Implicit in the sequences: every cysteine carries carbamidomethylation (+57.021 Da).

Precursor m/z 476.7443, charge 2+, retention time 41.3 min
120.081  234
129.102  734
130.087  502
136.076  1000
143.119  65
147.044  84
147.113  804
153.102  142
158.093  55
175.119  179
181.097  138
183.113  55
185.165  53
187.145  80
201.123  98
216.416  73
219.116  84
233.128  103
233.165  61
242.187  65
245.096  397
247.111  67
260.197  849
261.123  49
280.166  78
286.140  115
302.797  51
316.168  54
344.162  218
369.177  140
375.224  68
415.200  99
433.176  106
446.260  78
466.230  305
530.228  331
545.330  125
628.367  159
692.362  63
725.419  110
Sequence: YPM(+15.99)VADIK
Confidence in the match: confident
Also possible: none found
Elemental formula: C43H69N9O13S
Theoretical neutral mass: 951.4736 Da
Precursor mass error: +0.5 ppm
Explained intensity: 76%
Bond coverage: 6 of 7
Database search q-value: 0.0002
Protein match: Thioredoxin peroxidase (ahpC, B4EU10)
Taxon: Proteus mirabilis
Order taken from the database: Y1-P2
Matched peaks: 129.102 y1-H2O, 130.087 y1-NH3, 136.076 Y immonium, 147.113 y1, 219.116 int. M(+15.99)V-CO, 233.128 a2, 242.187 y2-H2O, 245.096 int. PM(+15.99), 247.111 int. M(+15.99)V, 260.197 y2, 261.123 b2, 286.140 int. VAD, 344.162 b3-CH4SO, 375.224 y3, 415.200 int. PM(+15.99)VA, 433.176 int. M(+15.99)VAD, 446.260 y4, 530.228 int. PM(+15.99)VAD, 545.330 y5, 628.367 y6-CH4SO, 692.362 y6, 725.419 y7-CH4SO

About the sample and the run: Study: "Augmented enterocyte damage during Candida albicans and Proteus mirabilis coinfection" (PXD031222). Organisms in this study: Candida albicans and Proteus mirabilis HI4320. Proteolysis was carried out with trypsin. Mass spectrometer: Q Exactive HF.